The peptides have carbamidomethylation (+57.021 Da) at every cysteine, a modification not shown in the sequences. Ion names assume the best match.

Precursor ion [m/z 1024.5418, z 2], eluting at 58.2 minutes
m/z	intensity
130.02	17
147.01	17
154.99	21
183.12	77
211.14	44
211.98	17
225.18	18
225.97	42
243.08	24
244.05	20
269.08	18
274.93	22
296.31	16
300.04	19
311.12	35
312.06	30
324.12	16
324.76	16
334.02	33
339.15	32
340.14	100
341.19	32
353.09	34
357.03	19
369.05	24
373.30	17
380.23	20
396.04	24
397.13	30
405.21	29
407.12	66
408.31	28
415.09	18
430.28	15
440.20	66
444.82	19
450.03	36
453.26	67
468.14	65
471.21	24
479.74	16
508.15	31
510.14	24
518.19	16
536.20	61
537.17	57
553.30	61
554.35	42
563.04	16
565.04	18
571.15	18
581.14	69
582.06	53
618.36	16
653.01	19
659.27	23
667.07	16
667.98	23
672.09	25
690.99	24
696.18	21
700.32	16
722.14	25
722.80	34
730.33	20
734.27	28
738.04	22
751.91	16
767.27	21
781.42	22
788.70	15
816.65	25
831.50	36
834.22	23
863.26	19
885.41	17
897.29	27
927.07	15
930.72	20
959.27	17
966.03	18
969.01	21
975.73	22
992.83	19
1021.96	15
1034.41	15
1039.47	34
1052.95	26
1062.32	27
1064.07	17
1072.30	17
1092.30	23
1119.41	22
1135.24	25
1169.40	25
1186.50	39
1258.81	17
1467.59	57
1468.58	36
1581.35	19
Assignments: 147.01 [y1 +K], 407.12 [y3 +ME], 536.20 [y4 +E], 897.29 [y7 +TFI], 1039.47 [y9 +AA], 1186.50 [y10 +F], 1467.59 [y13 +PLA], 734.27 [y13(2+)], 225.97 [b3 +AGP], 339.15 [b4 +L], 468.14 [b5 +E], 581.14 [b6 +L], 130.02 [y1-NH3], 518.19 [y4-H2O], 311.12 [a4], 440.20 [a5], 553.30 [a6], 1468.58 [y13 13C]
Match: AGPLELPLAFAATFIEMEK
Assignment confidence: very strong, 99%
Mods: none
Chemical formula: C96H150N20O27S
Precursor error: -0.5 ppm
Matched intensity: 27%
Source protein: Integrator complex subunit 8 (IntS8, A1ZAK1)
Location: 711-729
Measured neutral mass: 2047.069 Da
Stretches of unproven order: A1-P3, P7-A9, T13-I15, M17-E18

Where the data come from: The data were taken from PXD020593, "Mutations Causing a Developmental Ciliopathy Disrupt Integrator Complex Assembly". The study covers Drosophila melanogaster and Homo sapiens. The protease used was trypsin. MS used: Orbitrap Fusion. Low-resolution MS/MS; allow 0.5 m/z on fragment masses.